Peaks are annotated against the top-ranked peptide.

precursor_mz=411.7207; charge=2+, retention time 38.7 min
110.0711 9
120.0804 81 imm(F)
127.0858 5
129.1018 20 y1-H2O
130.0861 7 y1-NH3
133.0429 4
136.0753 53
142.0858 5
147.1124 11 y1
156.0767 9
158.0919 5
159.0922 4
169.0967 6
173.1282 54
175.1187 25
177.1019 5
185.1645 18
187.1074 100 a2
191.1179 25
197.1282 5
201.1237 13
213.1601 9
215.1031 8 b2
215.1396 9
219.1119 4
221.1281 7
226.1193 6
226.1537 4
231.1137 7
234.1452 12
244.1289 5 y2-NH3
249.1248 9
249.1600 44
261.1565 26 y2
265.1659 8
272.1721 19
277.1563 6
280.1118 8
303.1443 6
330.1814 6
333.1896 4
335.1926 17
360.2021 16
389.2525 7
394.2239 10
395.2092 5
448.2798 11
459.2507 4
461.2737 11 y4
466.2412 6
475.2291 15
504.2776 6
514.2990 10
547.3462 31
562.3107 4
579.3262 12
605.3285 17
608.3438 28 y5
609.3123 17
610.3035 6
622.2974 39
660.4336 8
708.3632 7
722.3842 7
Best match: DVFTVNK
Posterior probability: 0.80
Alternative assignments: none
Neutral mass: 821.427 Da

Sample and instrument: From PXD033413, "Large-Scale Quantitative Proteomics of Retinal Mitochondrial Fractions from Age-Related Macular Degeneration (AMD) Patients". Biological source: Homo sapiens. Recorded for this sample: material: retinal pigment epithelium, organelle-enriched fraction; clinical group: early AMD (Minnesota Grading System stage 2). The protein sample was treated with trypsin for digestion. These spectra were measured on Orbitrap Fusion Lumos.